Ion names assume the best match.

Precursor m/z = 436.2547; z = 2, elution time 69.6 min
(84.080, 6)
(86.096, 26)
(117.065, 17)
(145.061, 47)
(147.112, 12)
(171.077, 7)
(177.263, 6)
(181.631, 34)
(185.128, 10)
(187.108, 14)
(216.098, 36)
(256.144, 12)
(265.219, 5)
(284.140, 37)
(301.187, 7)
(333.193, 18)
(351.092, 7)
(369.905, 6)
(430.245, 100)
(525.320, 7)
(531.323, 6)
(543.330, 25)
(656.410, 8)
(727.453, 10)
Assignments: 147.112 y1, 333.193 y2, 430.245 y3, 543.330 y4, 656.410 y5, 727.453 y6, 145.061 b2, 216.098 b3, 525.320 y4-H2O, 117.065 a2, 185.128 int. AL, 256.144 int. PW-CO, 284.140 int. PW, 84.080 Imm-K-NH3, 86.096 Imm-L/I
Leading candidate: SGALLPWK
Reliability: 0.99
Mods: none
Formula: C42H66N10O10
Monoisotopic mass: 870.4963 Da
Mass error: -1.7 ppm
Intensity explained: 80%
Protein: ATP synthase subunit a, chloroplastic (atpI, P56758)
Protein positions: 113-120
Measured neutral mass: 870.495 Da
Specificity: one end was not made by the enzyme
Order taken from the database: S1-G2

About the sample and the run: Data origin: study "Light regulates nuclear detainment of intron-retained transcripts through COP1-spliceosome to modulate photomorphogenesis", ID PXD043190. Species sampled: Arabidopsis thaliana. Immunoprecipitation of tagged DCS proteins, on-bead Lys-C/trypsin digestion, StageTip cleanup; Easy-nLC 1200 with a 35 cm C18 column, 75 min gradient; Orbitrap Eclipse DDA with HCD fragmentation and ion-trap MS2. Recorded for this sample: genotype: DCS1 overexpression (YFP tag); treatment: immunoprecipitation bait DCS1 (YFP tag). Protease used: trypsin. Fragmentation = HCD.